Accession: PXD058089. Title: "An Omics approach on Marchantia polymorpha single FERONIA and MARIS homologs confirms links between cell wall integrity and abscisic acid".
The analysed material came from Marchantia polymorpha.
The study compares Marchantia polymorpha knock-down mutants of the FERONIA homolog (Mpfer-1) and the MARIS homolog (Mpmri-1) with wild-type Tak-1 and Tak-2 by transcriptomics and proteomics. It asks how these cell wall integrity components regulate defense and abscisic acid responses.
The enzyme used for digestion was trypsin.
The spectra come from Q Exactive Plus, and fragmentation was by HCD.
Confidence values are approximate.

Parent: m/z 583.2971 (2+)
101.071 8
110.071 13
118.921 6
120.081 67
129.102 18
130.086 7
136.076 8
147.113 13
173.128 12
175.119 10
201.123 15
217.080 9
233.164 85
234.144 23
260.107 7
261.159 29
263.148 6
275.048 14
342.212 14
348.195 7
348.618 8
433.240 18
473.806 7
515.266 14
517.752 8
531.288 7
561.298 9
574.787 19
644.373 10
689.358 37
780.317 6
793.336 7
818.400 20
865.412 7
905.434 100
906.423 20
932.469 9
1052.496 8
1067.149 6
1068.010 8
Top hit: LFSEGAQAQSK
How sure: confident
Modifications: none; Matched intensity: 69%; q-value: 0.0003; Observed mass: 1164.580 Da
Peak identities: 101.071 imm Q, 120.081 imm F, 129.102 y1-H2O+, 130.086 y1-NH3+, 147.113 y1+, 217.080 int SE, 233.164 a2+, 234.144 y2+, 261.159 b2+, 348.195 b3+, 433.240 y4+, 517.752 y10-H2O++, 561.298 y5+, 574.787 precursor-NH3++, 689.358 y7+, 818.400 y8+, 905.434 y9+, 1052.496 y10+